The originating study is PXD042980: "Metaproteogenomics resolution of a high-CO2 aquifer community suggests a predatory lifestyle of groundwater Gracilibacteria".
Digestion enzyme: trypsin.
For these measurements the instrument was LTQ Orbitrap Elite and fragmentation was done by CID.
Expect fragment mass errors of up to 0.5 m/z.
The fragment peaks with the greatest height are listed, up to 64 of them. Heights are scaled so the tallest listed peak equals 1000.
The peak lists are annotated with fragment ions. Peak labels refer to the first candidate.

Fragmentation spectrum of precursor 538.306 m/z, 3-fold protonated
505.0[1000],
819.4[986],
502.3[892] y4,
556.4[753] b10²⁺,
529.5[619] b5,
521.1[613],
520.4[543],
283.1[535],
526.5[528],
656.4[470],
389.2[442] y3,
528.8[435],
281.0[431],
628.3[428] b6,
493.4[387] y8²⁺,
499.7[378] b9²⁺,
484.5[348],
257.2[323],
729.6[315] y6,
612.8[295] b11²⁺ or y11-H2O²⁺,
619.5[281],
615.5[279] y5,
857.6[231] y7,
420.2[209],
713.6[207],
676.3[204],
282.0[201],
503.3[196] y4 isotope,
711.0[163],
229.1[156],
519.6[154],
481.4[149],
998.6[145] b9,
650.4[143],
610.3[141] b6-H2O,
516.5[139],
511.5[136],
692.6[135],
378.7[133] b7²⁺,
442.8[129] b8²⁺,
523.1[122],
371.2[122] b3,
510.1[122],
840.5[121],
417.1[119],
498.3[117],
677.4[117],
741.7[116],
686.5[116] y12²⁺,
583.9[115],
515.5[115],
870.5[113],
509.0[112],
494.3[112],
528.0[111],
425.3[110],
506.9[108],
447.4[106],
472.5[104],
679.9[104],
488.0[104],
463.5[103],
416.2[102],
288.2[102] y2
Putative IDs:
  IQESAVQQNLITLR 0.99
Mods: none | Formula: C69H121N21O23 | Monoisotopic mass: 1611.8944 Da | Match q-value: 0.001 | Measured neutral mass: 1611.896 Da